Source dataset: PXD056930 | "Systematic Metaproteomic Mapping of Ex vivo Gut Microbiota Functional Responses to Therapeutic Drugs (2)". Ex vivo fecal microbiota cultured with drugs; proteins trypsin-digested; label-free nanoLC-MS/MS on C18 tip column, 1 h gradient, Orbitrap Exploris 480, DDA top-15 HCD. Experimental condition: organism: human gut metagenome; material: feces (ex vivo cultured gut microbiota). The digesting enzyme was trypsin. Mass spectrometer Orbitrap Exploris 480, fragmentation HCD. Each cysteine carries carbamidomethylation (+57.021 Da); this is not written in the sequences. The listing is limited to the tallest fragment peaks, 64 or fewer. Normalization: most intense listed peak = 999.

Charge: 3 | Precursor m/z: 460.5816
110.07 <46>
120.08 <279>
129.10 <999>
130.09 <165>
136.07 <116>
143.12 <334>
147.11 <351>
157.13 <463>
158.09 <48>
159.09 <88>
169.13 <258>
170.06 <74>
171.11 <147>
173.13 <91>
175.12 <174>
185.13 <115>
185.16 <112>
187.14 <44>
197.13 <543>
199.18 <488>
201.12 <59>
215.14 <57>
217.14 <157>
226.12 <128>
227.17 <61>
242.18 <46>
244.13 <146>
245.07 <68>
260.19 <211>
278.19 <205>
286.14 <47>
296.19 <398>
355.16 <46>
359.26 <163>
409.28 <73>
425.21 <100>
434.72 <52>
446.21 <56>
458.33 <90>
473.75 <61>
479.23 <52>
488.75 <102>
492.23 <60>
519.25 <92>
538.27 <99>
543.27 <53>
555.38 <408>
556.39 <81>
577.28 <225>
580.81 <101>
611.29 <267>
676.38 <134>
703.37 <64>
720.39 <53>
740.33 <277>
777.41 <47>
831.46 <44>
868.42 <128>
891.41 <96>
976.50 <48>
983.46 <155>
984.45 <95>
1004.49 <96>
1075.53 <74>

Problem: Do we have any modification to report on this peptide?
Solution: None to report.

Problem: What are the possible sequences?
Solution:
* LIGLDKEWSYR 99%

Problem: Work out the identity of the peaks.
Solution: Y immonium (136.07); y1-NH3 (158.09); W immonium (159.09); y1 (175.12); a2 (199.18); b2 (227.17); GLD internal (286.14); y3 (425.21); y6 2+ (434.72); y7 2+ (492.23); y9 2+ (577.28); y4 (611.29); y5 (740.33); y6 (868.42); y7 (983.46)
Apparently also in the isolation window: AIKDGAFKDEIVPVVIK (4+), giving y1 (147.11); b2 (185.13); y2 (260.19); y3 (359.26); y4 (458.33); y5 (555.38); b7 (703.37); b8 (831.46); b10 (1075.53)